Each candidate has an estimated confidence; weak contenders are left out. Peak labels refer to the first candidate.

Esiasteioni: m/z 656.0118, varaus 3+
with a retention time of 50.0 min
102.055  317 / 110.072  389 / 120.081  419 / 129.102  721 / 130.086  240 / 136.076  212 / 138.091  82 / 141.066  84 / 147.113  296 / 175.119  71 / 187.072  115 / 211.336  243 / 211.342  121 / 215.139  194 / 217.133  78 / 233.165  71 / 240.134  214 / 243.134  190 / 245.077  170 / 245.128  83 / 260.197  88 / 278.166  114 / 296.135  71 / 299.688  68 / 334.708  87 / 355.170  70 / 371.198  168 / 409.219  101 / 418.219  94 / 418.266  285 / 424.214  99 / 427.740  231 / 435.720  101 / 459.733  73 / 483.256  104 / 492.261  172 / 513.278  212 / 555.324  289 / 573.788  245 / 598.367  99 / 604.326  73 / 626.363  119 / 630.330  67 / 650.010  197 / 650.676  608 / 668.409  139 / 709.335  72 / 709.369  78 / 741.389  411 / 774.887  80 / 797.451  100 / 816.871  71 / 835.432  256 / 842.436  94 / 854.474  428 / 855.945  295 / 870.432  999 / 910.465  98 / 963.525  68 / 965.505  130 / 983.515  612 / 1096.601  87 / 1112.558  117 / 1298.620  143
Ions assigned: 147.113 [y1 +K]; 260.197 [y2 +L]; 418.266 [y4 +GT]; 555.324 [y5 +H]; 278.166 [y5++]; 668.409 [y6 +I]; 334.708 [y6++]; 797.451 [y7 +E]; 854.474 [y8 +G]; 427.740 [y8++]; 1096.601 [y10 +LE]; 513.278 [b4]; 626.363 [b5 +I]; 741.389 [b6 +D]; 371.198 [b6++]; 870.432 [b7 +E]; 435.720 [b7++]; 983.515 [b8 +L]; 492.261 [b8++]; 1112.558 [b9 +E]; 1298.620 [b11 +GE]; 774.887 [b13++ +IH]; 910.465 [b16++ +GTL]; 129.102 [y1-H2O]; 130.086 [y1-NH3]; 965.505 [b8-H2O]; 483.256 [b8-H2O++]; 598.367 [a5]; 842.436 [a7]; 650.010 [parent-H2O+++]; 187.072 [int(EG)]; 215.139 [int(TL)]; 243.134 [int(EL)]; 245.077 [int(DE)]; 296.135 [int(HGT)]; 409.219 [int(IHGT)]; 102.055 [Imm-E]; 110.072 [Imm-H]
Proposed peptide: IRENIDELEGEIHGTLK
Chance of being right: 99%
Calculated monoisotopic mass: 1965.0167 Da
Share of listed intensity explained: 68%
Cleavages seen: 12 of 16
Source protein: Uncharacterized HTH-type transcriptional regulator YkuM (ykuM, O34827)
Species: Bacillus subtilis

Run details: The sample was prepared from Bacillus subtilis subsp. subtilis str. 168. Whole-cell crosslinking mass spectrometry maps protein-protein interactions in Bacillus subtilis. Cells were crosslinked in suspension with the cleavable crosslinker DSSO, lysed, and this dataset covers the cell debris (insoluble) proteome, digested, enriched and fractionated by strong cation exchange and peptide size exclusion chromatography. Interactions were used to validate AlphaFold-Multimer structural models. In-cell DSSO crosslinking, lysis, insoluble debris fraction, tryptic digestion, SCX enrichment/fractionation then peptide SEC; LC-MS/MS on Q Exactive HF with Ultimate 3000 UHPLC. Experimental condition: strain: 168; material: cell debris (insoluble fraction); treatment: in-cell crosslinking with DSSO; fraction: SCX 14. Proteolysis: trypsin. Measured on Q Exactive HF.